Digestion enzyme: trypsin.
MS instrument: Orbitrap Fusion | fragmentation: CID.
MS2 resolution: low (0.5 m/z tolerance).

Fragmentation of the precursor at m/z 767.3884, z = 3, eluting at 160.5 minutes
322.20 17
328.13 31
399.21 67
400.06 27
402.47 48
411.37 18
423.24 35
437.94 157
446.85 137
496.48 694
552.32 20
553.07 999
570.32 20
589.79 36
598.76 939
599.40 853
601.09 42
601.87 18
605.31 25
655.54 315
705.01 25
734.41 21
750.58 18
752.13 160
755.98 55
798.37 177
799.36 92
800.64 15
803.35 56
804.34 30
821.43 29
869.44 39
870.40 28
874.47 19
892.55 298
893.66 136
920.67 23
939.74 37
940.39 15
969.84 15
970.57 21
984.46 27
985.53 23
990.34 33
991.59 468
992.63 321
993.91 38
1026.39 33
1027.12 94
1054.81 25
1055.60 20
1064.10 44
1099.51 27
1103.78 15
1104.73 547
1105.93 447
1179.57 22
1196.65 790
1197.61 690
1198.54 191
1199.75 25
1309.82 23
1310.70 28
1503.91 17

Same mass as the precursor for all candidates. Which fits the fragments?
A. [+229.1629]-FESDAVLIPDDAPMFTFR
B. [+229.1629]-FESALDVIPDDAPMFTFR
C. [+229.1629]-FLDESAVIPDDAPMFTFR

Best fit: C
b and y ions that find a matching peak: 14 for A, 16 for B and 19 for C.

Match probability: 0.99
Labelled peaks:
423.24  y3
798.37  y6
869.44  y7
984.46  y8
1099.51  y9
1196.65  y10
598.76  y10²⁺
1309.82  y11
655.54  y11²⁺
705.01  y12²⁺
605.31  b3
734.41  b4
821.43  b5
892.55  b6
446.85  b6²⁺
991.59  b7
496.48  b7²⁺
1104.73  b8
553.07  b8²⁺
752.13  b12²⁺
939.74  b15²⁺
1179.57  y10-NH3
437.94  b6-H2O²⁺
1054.81  b17-H2O²⁺
799.36  y6 iso1
870.40  y7 iso1
893.66  b6 iso1
992.63  b7 iso1
1105.93  b8 iso1
1197.61  y10 iso1